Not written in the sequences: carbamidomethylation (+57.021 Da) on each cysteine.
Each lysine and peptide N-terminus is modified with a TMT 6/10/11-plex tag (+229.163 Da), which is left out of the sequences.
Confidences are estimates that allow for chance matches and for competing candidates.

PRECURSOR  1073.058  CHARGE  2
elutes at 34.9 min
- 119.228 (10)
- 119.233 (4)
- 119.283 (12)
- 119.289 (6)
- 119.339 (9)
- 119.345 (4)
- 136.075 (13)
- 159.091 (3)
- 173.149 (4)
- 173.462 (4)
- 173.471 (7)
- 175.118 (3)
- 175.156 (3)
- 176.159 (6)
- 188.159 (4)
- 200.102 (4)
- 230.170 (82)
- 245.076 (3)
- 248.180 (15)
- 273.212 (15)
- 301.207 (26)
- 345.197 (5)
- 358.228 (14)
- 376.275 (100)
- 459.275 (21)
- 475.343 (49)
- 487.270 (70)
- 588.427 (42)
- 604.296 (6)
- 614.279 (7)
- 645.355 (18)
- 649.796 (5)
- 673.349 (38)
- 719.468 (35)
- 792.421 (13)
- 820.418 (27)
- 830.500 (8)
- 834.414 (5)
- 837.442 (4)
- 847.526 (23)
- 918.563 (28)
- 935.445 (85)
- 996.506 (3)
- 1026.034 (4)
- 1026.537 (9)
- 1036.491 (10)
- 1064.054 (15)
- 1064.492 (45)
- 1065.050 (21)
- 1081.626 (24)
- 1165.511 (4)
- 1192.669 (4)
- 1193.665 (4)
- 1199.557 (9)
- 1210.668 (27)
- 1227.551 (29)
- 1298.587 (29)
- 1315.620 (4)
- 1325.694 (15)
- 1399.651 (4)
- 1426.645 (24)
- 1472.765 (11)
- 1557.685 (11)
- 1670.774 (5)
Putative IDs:
1. AGEWFDEYAQMLVK (confidence 99%)
Molecular formula: C94[13C]8H151N19[15N]2O27S
Source protein: Glucanase (CTHT_0042000, G0SAE6)
Neutral mass: 2144.101 Da
Residues the ladder does not order: none
Assigned peaks: 136.075: immonium Y, 159.091: immonium W, 200.102: internal-AQ, 230.170: cleaved tag, 245.076: internal-DE, 273.212: a1, 301.207: b1, 358.228: b2, 376.275: y1, 459.275: a3, 475.343: y2, 487.270: b3, 588.427: y3, 645.355: a4, 673.349: b4, 719.468: y4, 792.421: a5, 820.418: b5, 830.500: y5-NH3, 847.526: y5, 918.563: y6, 935.445: b6, 1036.491: a7, 1064.054: precursor-H2O 2+, 1064.492: b7, 1081.626: y7, 1199.557: a8, 1210.668: y8, 1227.551: b8, 1298.587: b9, 1325.694: y9, 1426.645: b10, 1472.765: y10, 1557.685: b11, 1670.774: b12

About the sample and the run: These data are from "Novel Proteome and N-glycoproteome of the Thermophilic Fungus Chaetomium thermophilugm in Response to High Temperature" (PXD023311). Source species: Thermochaetoides thermophila. Conditions of this sample: strain: CGMCC 3.17990; material: mycelium; medium: CCM medium; time: 3 days growth; temperature: 30, 50 and 55 °C mixed in one TMT set; fraction: 5. Enzymatic digestion was performed using trypsin. Spectra were acquired by HCD fragmentation; the instrument was Q Exactive Plus.